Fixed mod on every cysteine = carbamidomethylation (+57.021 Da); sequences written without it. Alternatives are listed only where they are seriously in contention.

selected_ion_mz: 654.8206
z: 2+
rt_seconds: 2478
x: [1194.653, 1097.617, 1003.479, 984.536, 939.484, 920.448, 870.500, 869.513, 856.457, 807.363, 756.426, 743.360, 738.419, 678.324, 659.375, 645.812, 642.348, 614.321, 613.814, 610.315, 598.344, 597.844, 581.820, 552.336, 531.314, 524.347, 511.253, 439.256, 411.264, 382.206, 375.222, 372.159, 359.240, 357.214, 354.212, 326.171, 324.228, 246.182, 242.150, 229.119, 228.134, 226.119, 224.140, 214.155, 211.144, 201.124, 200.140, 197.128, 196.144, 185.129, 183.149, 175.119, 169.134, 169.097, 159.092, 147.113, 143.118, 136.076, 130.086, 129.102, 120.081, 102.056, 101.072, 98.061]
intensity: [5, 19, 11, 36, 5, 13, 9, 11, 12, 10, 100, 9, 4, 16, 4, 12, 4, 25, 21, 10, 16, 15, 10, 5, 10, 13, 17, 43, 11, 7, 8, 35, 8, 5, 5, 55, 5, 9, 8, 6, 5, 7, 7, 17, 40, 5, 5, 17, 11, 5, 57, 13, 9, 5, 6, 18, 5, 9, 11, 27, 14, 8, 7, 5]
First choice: QLM(ox)LEGM(ox)DIAR (99%)
Modified residues: oxidation on M3 and oxidation on M7 | Formula: C53H93N15O19S2 | Calculated mass: 1307.6214 Da | Precursor error: +4.0 ppm | Matched intensity: 20% | Bond coverage: 6 of 10 | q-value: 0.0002 | Protein match: Pyruvate kinase (pyk, B0M9Z8) | Location: 30-40 | Organism: Anaerostipes caccae | Precursor neutral mass: 1307.627 Da
Matched peaks: {"a1": 101.072, "imm. E": 102.056, "y1": 175.119, "a2": 214.155, "b2-H2O": 224.140, "b2": 242.150, "y3": 359.240, "b3-NH3": 372.159, "y6-CH4SO": 614.321, "precursor-H2O²⁺": 645.812, "y6": 678.324, "y7": 807.363, "y8-CH4SO": 856.457, "y8": 920.448}
Probable co-eluting peptide: LPIDIPQGVEVK [z=2] - y1 147.113, b2 211.144, y2 246.182, b3 324.228, y3 375.222, b4 439.256, y5 531.314, b5 552.336, y6 659.375, y7 756.426, y8 869.513, y9 984.536, y10 1097.617

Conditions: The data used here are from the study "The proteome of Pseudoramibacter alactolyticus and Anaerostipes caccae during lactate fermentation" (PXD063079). The study's record names Anaerostipes caccae and Pseudoramibacter alactolyticus. Sample conditions: material: cells; time: mid-exponential phase. Proteolysis: trypsin. Setup: Q Exactive, HCD.